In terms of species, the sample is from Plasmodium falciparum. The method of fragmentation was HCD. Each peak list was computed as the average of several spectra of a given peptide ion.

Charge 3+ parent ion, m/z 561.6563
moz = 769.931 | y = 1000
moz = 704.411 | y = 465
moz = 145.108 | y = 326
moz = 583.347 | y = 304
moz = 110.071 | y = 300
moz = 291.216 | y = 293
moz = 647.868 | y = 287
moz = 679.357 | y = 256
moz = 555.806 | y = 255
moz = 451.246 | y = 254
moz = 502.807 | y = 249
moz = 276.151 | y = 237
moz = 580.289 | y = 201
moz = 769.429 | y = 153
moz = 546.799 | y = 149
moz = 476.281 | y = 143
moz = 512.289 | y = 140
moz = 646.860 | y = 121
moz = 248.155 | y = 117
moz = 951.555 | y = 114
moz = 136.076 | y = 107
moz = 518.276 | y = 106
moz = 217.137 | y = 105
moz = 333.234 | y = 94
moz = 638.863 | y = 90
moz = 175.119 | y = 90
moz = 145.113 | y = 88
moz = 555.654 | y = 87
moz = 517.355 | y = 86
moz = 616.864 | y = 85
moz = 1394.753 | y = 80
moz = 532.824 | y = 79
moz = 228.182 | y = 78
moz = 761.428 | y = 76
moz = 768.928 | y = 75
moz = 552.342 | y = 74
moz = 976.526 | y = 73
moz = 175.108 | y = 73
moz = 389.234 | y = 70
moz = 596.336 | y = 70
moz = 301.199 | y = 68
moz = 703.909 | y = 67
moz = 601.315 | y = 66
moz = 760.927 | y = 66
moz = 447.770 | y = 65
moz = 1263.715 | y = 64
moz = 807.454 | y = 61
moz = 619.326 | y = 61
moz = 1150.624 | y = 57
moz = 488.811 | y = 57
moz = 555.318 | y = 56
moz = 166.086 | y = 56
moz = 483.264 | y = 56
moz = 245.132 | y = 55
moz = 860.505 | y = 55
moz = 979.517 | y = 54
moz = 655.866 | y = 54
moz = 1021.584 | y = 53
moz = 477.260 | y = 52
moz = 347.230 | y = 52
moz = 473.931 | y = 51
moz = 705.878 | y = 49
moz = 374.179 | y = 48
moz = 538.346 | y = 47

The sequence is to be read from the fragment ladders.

Since the precursor at m/z 561.6563 has charge 3+, its neutral mass is 1681.947 Da.

For the y series, read from the C-terminus and start from water plus a proton (19.018):
y1 291.216: +272.198 = K(+144.10)
y? 451.246: +160.030 = possibly C + G (order not shown)
y? 580.289: +129.043 = E
y? 679.357: +99.068 = V
y? 951.555: +272.198 = K(+144.10)
Whole peptide (MH+) minus the last y ion: 731.40 = an unread stretch

b ladder, read from the N-terminal end, beginning with a proton (1.007):
b1 276.151: +275.144 = M with the terminal +144.10
b2 389.234: +113.083 = L/I
b3 518.276: +129.042 = E
b4 619.326: +101.050 = T

The complement of y 951.555 lies 113.08 from b 619.326: L/I

Combined: (itraq4)-MLETLK(itraq4)VE[160.030 Da]K(itraq4). These steps give only the mass of each gap. L is written for L/I.

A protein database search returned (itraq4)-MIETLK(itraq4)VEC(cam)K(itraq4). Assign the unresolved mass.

Gap 160.030 -> C(cam) (160.031)
Its calculated mass is 1681.947 Da, and the precursor gives 1681.947.

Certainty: firm
Interpreted peaks: 704.411: y9++, 145.108: cleaved tag, 583.347: y7++, 291.216: y1, 647.868: y8++, 679.357: y4, 451.246: y2, 502.807: b6++, 276.151: b1, 580.289: y3, 476.281: y5++, 248.155: a1, 951.555: y5, 518.276: b3, 638.863: y8-H2O++, 555.654: p-H2O+++, 616.864: b8++, 532.824: y6++, 552.342: b7++, 389.234: b2, 601.315: b4-H2O, 619.326: b4